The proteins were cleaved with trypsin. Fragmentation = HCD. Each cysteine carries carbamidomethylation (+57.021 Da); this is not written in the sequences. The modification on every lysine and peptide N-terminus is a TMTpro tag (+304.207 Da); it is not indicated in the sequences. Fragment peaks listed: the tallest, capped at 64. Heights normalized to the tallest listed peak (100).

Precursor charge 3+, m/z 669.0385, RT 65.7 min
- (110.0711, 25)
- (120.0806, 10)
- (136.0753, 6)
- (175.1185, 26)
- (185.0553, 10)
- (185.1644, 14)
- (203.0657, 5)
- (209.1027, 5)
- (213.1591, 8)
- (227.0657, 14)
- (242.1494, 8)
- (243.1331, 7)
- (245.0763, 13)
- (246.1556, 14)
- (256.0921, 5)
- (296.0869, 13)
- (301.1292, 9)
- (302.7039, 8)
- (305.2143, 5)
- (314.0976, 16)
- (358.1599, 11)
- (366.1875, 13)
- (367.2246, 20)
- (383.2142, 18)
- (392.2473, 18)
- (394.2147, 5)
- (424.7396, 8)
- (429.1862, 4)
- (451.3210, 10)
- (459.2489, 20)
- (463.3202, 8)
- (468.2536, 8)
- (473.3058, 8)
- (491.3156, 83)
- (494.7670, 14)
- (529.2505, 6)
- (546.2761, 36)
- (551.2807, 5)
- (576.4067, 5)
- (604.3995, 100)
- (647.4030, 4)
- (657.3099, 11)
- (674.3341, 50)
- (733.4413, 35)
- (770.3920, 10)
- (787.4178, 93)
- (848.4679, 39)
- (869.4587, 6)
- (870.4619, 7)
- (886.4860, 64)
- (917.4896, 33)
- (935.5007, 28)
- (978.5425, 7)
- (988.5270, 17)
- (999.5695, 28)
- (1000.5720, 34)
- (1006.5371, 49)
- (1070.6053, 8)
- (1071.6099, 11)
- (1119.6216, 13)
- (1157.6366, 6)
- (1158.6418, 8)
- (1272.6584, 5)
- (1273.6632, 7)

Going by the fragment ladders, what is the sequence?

The neutral mass of the precursor (m/z 669.0385, 3+) is 2004.094 Da.

y ladder, read from the C-terminal end, beginning with water plus a proton (19.018):
y1 175.1185: +156.1007 = R
y2 246.1556: +71.0371 = A
y3 383.2142: +137.0586 = H
y4 546.2761: +163.0619 = Y
y5 674.3341: +128.0580 = Q
y6 787.4178: +113.0837 = L/I
y7 886.4860: +99.0682 = V
y8 999.5695: +113.0835 = L/I
y9 1070.6053: +71.0358 = A
y10 1157.6366: +87.0313 = S
y11 1272.6584: +115.0218 = D
What remains between the final y ion and the whole peptide (MH+)? 732.44 = an unresolved gap

b-ion series, N-terminus onward, starting at 1.007 (a proton):
b1 392.2473: +391.2400 = S with the terminal +304.21
b2 491.3156: +99.0683 = V
b3 604.3995: +113.0839 = L/I
b4 733.4413: +129.0418 = E
b5 848.4679: +115.0266 = D
b6 935.5007: +87.0328 = S
b7 1006.5371: +71.0364 = A
b8 1119.6216: +113.0845 = L/I

The peptide in the match is SVLEDSALVLQYHAR, at 2004.096 Da by calculation. The ladders do not distinguish L from I.

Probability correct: 99%
Ions assigned: 175.12 [y1]; 246.16 [y2]; 383.21 [y3]; 546.28 [y4]; 674.33 [y5]; 787.42 [y6]; 394.21 [y6++]; 886.49 [y7]; 999.57 [y8]; 1070.61 [y9]; 1157.64 [y10]; 1272.66 [y11]; 392.25 [b1]; 491.32 [b2]; 604.40 [b3]; 733.44 [b4]; 848.47 [b5]; 935.50 [b6]; 1006.54 [b7]; 1119.62 [b8]; 366.19 [y3-NH3]; 529.25 [y4-NH3]; 657.31 [y5-NH3]; 770.39 [y6-NH3]; 869.46 [y7-NH3]; 473.31 [b2-H2O]; 917.49 [b6-H2O]; 988.53 [b7-H2O]; 463.32 [a2]; 576.41 [a3]; 978.54 [a7]; 185.06 [int(DS-H2O)]; 185.16 [int(VL-CO)]; 203.07 [int(DS)]; 209.10 [int(HA)]; 213.16 [int(VL)]; 227.07 [int(ED-H2O)]; 242.15 [int(LQ)]; 243.13 [int(LE)]; 245.08 [int(ED)]; 301.13 [int(YH)]; 358.16 [int(LED)]; 429.19 [int(QYH)]; 110.07 [imm(H)]; 136.08 [imm(Y)]; 305.21 [tag ion]; 870.46 [y7-NH3 iso1]; 1000.57 [y8 iso1]; 1158.64 [y10 iso1]; 1273.66 [y11 iso1]